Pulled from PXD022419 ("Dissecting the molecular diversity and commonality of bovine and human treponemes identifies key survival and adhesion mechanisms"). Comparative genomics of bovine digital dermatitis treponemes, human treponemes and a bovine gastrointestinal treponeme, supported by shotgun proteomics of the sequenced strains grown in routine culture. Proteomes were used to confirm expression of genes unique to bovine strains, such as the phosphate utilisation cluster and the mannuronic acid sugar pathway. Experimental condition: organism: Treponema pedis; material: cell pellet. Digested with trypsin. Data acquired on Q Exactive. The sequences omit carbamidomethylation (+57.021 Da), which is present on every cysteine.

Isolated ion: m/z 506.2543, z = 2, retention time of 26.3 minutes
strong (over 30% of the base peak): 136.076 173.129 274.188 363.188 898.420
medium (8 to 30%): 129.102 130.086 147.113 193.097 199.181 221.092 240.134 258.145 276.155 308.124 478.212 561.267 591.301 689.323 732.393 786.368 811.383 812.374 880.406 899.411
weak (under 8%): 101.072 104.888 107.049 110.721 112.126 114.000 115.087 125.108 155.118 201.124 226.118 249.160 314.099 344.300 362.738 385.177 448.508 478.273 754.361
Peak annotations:
147.113	y1
276.155	y2
363.188	y3
478.212	y4
591.301	y5
754.361	y6
811.383	y7
898.420	y8
201.124	b2
258.145	b3
129.102	y1-H2O
130.086	y1-NH3
880.406	y8-H2O
240.134	b3-H2O
173.129	a2
193.097	internal-GY-CO
221.092	internal-GY
308.124	internal-SGY
136.076	Y immonium
Top hit: LSGYIDSEK, 99%
PTMs: none
Elemental formula: C44H70N10O17
Theoretical neutral mass: 1010.4920 Da
Backbone bonds with an ion: 8 of 8
Protein match: Lon protease (lon, S5ZQV9)
Observed mass: 1010.494 Da